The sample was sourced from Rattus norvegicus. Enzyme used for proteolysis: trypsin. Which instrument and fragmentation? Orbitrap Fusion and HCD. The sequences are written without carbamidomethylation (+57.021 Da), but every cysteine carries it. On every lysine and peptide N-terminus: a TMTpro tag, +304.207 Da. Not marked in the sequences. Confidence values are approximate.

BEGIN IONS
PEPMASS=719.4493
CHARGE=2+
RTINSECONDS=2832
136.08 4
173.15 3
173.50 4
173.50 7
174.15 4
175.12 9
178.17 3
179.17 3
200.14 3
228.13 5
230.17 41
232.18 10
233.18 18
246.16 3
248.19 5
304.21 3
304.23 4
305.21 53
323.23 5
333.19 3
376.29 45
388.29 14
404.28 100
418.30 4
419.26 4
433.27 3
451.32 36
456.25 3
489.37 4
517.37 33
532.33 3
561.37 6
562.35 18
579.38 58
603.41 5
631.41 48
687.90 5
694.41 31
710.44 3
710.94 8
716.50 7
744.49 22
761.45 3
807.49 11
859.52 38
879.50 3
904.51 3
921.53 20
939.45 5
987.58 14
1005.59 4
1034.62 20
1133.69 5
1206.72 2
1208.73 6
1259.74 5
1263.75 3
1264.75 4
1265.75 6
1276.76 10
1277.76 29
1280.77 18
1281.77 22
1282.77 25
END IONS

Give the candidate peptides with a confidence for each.
VLNIDQK
P(correct): 0.99

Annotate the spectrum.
{"451.32": "y1", "579.38": "y2", "694.41": "y3", "807.49": "y4", "921.53": "y5", "1034.62": "y6", "404.28": "b1", "517.37": "b2", "631.41": "b3", "744.49": "b4", "859.52": "b5", "987.58": "b6", "561.37": "y2-H2O", "562.35": "y2-NH3", "904.51": "y5-NH3", "376.29": "a1", "489.37": "a2", "603.41": "a3", "716.50": "a4", "710.44": "prec-H2O++", "710.94": "prec-NH3++", "200.14": "int. LN-CO", "228.13": "int. LN", "456.25": "int. LNID", "305.21": "cleaved tag"}

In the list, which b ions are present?
b1, b2, b3, b4, b5 and b6.

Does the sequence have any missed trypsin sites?
It has none.